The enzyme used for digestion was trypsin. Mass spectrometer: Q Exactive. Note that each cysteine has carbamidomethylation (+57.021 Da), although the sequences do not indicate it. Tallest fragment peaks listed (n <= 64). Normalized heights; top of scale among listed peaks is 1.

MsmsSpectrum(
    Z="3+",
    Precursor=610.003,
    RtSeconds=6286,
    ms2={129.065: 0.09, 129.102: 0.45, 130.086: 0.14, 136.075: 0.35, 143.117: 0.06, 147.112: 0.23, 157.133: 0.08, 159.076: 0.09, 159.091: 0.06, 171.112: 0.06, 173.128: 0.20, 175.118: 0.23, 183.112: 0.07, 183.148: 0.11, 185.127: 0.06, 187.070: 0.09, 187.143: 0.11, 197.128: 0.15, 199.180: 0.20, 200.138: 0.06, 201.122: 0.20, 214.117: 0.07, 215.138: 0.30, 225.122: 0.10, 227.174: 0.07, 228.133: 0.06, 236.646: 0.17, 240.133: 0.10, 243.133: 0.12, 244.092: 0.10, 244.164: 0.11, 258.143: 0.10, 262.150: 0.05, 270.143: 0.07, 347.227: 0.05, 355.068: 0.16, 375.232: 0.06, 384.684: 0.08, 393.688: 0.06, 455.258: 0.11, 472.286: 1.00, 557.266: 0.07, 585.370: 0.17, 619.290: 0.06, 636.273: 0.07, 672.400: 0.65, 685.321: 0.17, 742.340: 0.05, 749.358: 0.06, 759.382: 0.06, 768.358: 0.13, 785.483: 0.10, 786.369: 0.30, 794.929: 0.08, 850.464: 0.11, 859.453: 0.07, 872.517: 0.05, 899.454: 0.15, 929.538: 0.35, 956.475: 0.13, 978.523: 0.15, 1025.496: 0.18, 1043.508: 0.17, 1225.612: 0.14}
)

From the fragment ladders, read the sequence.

Since the precursor at m/z 610.003 has charge 3+, its neutral mass is 1826.987 Da.

y fragments, read from the C-terminus, starting with one water and one proton (19.018):
y1 175.118: +156.100 = R
y2 262.150: +87.032 = S
y3 375.232: +113.082 = L/I
y4 472.286: +97.054 = P
y5 585.370: +113.084 = L/I
y6 672.400: +87.030 = S
y7 785.483: +113.083 = L/I
y8 872.517: +87.034 = S
y9 929.538: +57.021 = G
Delta (MH+ - last y): 898.46 = a stretch that the mass alone does not identify

b-ion ladder, read starting at the N-terminus, from a single proton (1.007):
b ion 187.070: +186.063 = maybe W, or A + D, or E + G; order not shown
b ion 557.266: +370.196 = a stretch that the mass alone does not identify
b ion 685.321: +128.055 = Q
b ion 786.369: +101.048 = T
b ion 899.454: +113.085 = L/I
b ion 956.475: +57.021 = G
b ion 1043.508: +87.033 = S

What the steps support is (186.063 Da)(370.196 Da)QTLGSLSLPLSR; they leave the rest open. L stands for leucine or isoleucine, which have the same mass.

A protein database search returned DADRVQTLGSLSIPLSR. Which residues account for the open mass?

DA accounts for the 186.063 gap (calc. 186.064).
DRV accounts for the 370.196 gap (calc. 370.196).
Peptide mass: 1826.985 Da (calculated).

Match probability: 0.99
Fragment ions:
  143.117 internal-LG-CO
  159.076 a2
  171.112 internal-LG
  173.128 internal-SL-CO
  175.118 y1
  183.112 internal-SL-H2O
  187.070 b2
  187.143 internal-TL-CO
  197.128 internal-TL-H2O
  201.122 internal-SL
  215.138 internal-TL
  228.133 y4-NH3 2+
  236.646 y4 2+
  240.133 internal-LGS-H2O
  258.143 internal-LGS
  262.150 y2
  375.232 y3
  384.684 b7-H2O 2+
  393.688 b7 2+
  455.258 y4-NH3
  472.286 y4
  557.266 b5
  585.370 y5
  672.400 y6
  685.321 b6
  768.358 b7-H2O
  785.483 y7
  786.369 b7
  872.517 y8
  899.454 b8
  929.538 y9
  956.475 b9
  1025.496 b10-H2O
  1043.508 b10
  1225.612 b12-H2O